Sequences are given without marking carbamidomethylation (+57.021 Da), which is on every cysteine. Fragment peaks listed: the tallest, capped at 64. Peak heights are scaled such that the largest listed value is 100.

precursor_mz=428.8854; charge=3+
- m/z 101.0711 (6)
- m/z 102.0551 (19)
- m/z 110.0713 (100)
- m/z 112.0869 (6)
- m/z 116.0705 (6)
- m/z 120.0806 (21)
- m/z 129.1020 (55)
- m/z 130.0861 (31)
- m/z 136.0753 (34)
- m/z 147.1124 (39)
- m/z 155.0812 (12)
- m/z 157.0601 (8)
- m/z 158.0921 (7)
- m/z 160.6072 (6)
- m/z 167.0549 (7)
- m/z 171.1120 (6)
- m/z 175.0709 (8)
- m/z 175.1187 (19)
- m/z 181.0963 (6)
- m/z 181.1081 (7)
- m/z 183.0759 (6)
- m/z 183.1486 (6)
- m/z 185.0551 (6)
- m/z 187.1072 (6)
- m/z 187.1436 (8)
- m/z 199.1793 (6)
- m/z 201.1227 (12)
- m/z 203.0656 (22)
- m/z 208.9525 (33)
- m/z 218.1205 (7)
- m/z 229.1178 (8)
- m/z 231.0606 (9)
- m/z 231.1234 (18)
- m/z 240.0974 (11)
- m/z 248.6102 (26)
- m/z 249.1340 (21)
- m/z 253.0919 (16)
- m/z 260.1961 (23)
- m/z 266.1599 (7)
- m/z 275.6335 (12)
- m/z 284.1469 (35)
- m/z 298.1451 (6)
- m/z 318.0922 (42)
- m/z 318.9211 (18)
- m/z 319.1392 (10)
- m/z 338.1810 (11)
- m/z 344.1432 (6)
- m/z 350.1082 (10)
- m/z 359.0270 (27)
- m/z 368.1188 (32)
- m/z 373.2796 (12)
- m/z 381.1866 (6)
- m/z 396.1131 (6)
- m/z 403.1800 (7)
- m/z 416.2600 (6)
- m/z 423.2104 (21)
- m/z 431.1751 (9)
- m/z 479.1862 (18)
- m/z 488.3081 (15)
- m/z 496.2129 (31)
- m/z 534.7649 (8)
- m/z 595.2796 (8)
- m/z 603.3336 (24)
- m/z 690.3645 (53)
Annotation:
- 147.11: y1
- 260.20: y2
- 373.28: y3
- 187.14: y3^2
- 488.31: y4
- 603.33: y5
- 690.36: y6
- 266.16: b2
- 381.19: b3
- 496.21: b4
- 248.61: b4^2
- 595.28: b5
- 298.15: b5^2
- 129.10: y1-H2O
- 130.09: y1-NH3
- 249.13: b2-NH3
- 479.19: b4-NH3
- 240.10: b4-NH3^2
- 423.21: parent-NH3^3
- 175.07: int SD-CO
- 185.06: int SD-H2O
- 187.11: int VS
- 201.12: int DL-CO
- 203.07: int SD
- 229.12: int DL
- 231.06: int DD
- 253.09: int HD
- 318.09: int SDD
- 344.14: int DDL
- 368.12: int HDD
- 431.18: int SDDL
- 110.07: immonium H
ID: KHDDVSDDLLK
Conf.: 0.99
Runners-up: none in contention
Modified residues: none
Chemical formula: C54H89N15O21
Calculated monoisotopic mass: 1283.6357 Da
Precursor neutral mass: 1283.634 Da

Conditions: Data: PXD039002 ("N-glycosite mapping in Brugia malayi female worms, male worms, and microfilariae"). Sampled organism(s): Brugia malayi. Recorded for this sample: material: whole worms; time: adult male; treatment: PNGase F deglycosylation in 18O water; extract: total tryptic peptides (no enrichment). The peptides come from proteins digested with trypsin. The instrument used was Q Exactive.